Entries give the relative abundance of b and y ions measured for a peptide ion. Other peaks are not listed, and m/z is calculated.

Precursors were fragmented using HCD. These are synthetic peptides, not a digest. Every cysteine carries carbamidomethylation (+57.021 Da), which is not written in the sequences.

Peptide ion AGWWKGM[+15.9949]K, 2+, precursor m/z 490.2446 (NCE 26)
129.066 12 b2
147.113 20 y1
294.148 3 y2
315.145 37 b3
333.176 6 y5^2
351.170 41 y3
426.215 89 y6^2
454.726 100 y7^2
479.265 43 y4
501.224 9 b4
629.319 1 b5
665.344 97 y5
686.341 5 b6
833.376 15 b7
851.423 23 y6
908.445 8 y7

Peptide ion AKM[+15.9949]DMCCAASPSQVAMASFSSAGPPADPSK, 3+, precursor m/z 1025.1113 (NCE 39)
147.113 14 y1
200.139 12 b2
234.145 20 y2
331.198 100 y3
446.225 20 y4
462.202 11 b4
593.242 7 b5
614.314 21 y6
711.367 76 y7
753.273 6 b6
768.389 37 y8
839.426 13 y9
926.458 12 y10
984.341 6 b8
1013.490 12 y11
1055.378 13 b9
1142.410 18 b10
1160.558 5 y12
1247.590 9 y13
1318.627 5 y14

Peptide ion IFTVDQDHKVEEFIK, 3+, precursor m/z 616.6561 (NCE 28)
147.113 5 y1
260.197 4 y2
261.160 16 b2
333.179 1 y5^2
362.207 3 b3
407.265 3 y3
446.761 1 y7^2
515.290 6 y8^2
536.308 2 y4
572.803 1 y9^2
576.303 1 b5
592.309 1 b10^2
636.833 5 y10^2
656.830 1 b11^2
694.346 16 y11^2
721.352 4 b12^2
743.880 15 y12^2
764.419 4 y6
794.404 100 y13^2
867.938 37 y14^2
892.514 2 y7
1029.573 4 y8
1144.600 1 y9
1272.658 1 y10
1387.685 1 y11
1441.696 1 b12

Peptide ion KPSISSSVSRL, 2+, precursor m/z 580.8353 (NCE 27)
132.102 4 y1
226.155 29 b2
313.187 4 b3
426.271 10 b4
513.303 7 b5
515.288 17 b10^2
516.788 89 y10^2
561.336 6 y5
648.367 15 y6
735.400 44 y7
786.436 5 b8
848.484 16 y8
935.516 61 y9
1032.568 100 y10

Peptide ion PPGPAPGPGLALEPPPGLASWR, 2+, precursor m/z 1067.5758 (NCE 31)
175.119 10 y1
195.113 4 b2
252.134 8 b3
349.187 3 b4
420.224 33 b5
448.230 2 y3
517.277 4 b6
519.267 4 y4
574.298 7 b7
728.373 2 b9
786.426 3 y7
841.457 4 b10
857.967 28 y17^2
883.478 7 y8
912.494 6 b11
942.012 2 y19^2
970.523 12 y20^2
980.531 100 y9
1019.049 27 y21^2
1025.578 4 b12
1109.574 8 y10
1154.620 41 b13
1222.658 7 y11
1293.695 10 y12
1560.853 5 y15
1617.875 3 y16
1714.927 18 y17

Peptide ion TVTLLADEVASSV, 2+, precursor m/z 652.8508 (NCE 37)
118.086 43 y1
201.123 69 b2
205.118 100 y2
292.150 17 y3
302.171 52 b3
415.255 24 b4
528.339 9 b5
714.403 15 b7
843.446 13 b8

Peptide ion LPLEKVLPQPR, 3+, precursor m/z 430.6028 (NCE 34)
175.119 11 y1
211.144 19 b2
249.145 25 y4^2
272.172 19 y2
340.721 9 b6^2
397.263 2 b7^2
400.230 5 y3
419.269 6 y7^2
453.271 4 b4
483.790 6 y8^2
497.283 100 y4
540.332 11 y9^2
581.366 3 b5
588.859 14 y10^2
610.367 26 y5
680.434 9 b6
709.436 24 y6
837.531 9 y7
966.573 8 y8
1079.657 2 y9

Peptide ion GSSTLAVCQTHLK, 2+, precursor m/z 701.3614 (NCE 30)
147.113 14 y1
260.197 5 y2
333.140 6 b4
397.256 11 y3
446.225 7 b5
498.303 7 y4
535.295 7 y9^2
585.819 11 y10^2
626.362 11 y5
629.335 13 y11^2
786.393 59 y6
885.461 64 y7
956.498 100 y8
1069.582 27 y9
1142.526 23 b11

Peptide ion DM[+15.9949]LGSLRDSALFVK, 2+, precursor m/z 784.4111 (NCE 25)
147.113 100 y1
246.181 81 y2
263.070 30 b2
376.154 10 b3
393.250 36 y3
531.748 20 b10^2
588.290 48 b11^2
653.380 9 y12^2
661.824 37 b12^2
664.403 25 y6
711.358 10 b13^2
726.898 94 y13^2
904.419 23 b8
1062.488 28 b10
1175.573 56 b11
1322.641 52 b12
1421.709 31 b13

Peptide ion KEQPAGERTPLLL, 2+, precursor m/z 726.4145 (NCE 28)
132.102 3 y1
245.186 10 y2
258.145 8 b2
386.203 43 b3
455.323 7 y4
483.256 2 b4
499.257 2 b9^2
533.816 7 y10^2
547.783 1 b10^2
554.293 4 b5
556.370 2 y5
597.846 5 y11^2
604.325 32 b11^2
611.315 1 b6
660.867 76 b12^2
662.367 2 y12^2
712.472 7 y6
740.357 4 b7
841.514 2 y7
896.458 2 b8
898.536 10 y8
969.573 8 y9
997.506 4 b9
1066.625 100 y10
1194.684 14 y11
1207.643 3 b11
1323.727 11 y12

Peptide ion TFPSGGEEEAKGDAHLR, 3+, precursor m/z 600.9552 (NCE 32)
175.119 8 y1
249.123 12 b2
288.203 1 y2
398.725 1 y7^2
425.262 1 y3
434.243 5 y8^2
496.299 10 y4
563.286 2 y10^2
611.326 1 y5
627.807 1 y11^2
656.318 6 y12^2
668.347 19 y6
684.829 28 y13^2
728.345 50 y14^2
776.871 100 y15^2
796.442 5 y7
867.480 7 y8
996.522 4 y9
1125.565 2 y10

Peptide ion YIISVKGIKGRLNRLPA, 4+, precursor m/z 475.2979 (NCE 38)
187.108 17 y2
277.155 14 b2
300.192 4 y3
398.919 2 y11^3
441.617 19 y12^3
448.775 7 y8^2
456.293 2 y4
474.640 4 y13^3
503.651 26 y14^3
512.822 13 y9^2
541.346 18 y15^3
569.364 12 y10^2
597.875 100 y11^2
661.923 82 y12^2
683.420 3 y6
711.457 28 y13^2
754.973 73 y14^2
811.515 5 y15^2

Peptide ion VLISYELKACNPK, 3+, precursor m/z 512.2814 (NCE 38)
147.113 25 y1
213.160 49 b2
244.166 78 y2
358.208 23 y3
359.189 9 y6^2
415.731 19 y7^2
480.253 11 y8^2
518.239 37 y4
561.784 21 y9^2
589.276 100 y5
605.300 56 y10^2
661.842 17 y11^2
717.371 90 y6
718.384 31 y12^2
830.455 73 y7
959.498 44 y8
1122.561 19 y9
1209.593 24 y10

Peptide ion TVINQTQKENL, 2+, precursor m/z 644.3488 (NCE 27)
132.102 5 y1
201.123 100 b2
246.145 19 y2
314.207 22 b3
375.187 3 y3
428.250 8 b4
430.727 2 y7^2
457.259 5 b8^2
487.749 6 y8^2
503.282 19 y4
521.780 18 b9^2
544.291 30 y9^2
556.309 13 b5
578.801 17 b10^2
593.825 1 y10^2
631.341 15 y5
657.357 6 b6
732.389 35 y6
785.415 5 b7
860.447 18 y7
913.510 5 b8
974.490 72 y8
1042.553 30 b9
1087.574 53 y9
1156.596 6 b10